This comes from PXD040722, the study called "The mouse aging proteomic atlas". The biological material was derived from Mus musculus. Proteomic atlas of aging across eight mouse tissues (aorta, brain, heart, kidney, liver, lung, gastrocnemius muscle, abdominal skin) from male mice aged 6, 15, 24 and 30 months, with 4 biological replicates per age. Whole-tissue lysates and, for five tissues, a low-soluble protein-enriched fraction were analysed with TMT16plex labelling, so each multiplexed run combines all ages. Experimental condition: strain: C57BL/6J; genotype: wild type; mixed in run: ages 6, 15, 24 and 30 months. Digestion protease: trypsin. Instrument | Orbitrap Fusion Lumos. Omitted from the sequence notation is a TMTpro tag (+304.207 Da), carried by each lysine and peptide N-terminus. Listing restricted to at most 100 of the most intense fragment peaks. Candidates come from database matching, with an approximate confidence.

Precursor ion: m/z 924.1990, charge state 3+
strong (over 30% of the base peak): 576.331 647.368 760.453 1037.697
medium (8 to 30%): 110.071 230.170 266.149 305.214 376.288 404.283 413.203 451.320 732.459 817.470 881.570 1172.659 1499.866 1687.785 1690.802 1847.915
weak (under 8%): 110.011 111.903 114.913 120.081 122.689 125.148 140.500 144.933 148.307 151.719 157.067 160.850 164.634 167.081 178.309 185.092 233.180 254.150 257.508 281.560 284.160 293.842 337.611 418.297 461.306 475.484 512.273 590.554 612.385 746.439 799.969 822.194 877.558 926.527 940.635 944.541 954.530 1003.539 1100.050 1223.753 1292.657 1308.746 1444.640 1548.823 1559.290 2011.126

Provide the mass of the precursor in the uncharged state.
Result 2769.575 Da; calc: (m/z − 1.00728) × 3.

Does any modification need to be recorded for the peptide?
Nope.

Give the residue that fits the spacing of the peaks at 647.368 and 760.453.
Observed 113.085, residue mass 113.084, matched to leucine or isoleucine (L/I).

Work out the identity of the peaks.
- y1 +K, 451.320
- y3 +GK, 940.635
- y4 +P, 1037.697
- y6 +GE, 1223.753
- y6++, 612.385
- y8 +FE, 1499.866
- y9++ +V, 799.969
- y13, 2011.126
- b1 +V, 404.283
- b2 +G, 461.306
- b3 +D, 576.331
- b4 +A, 647.368
- b5 +I, 760.453
- b7 +PS, 944.541
- b9 +VE, 1172.659
- b7-H2O, 926.527
- a1, 376.288
- a5, 732.459
- int. PS-H2O, 167.081
- int. PS, 185.092
- int. PSV-H2O, 266.149
- int. PSV, 284.160
- int. PSVE, 413.203
- int. PSVEV, 512.273
- F immonium, 120.081
- whole tag, 305.214

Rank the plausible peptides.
{"VGDAIPSVEVFEGEPGKK": "99%"}

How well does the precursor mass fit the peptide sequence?
theoretical_mz=924.1984; error=+0.6 ppm.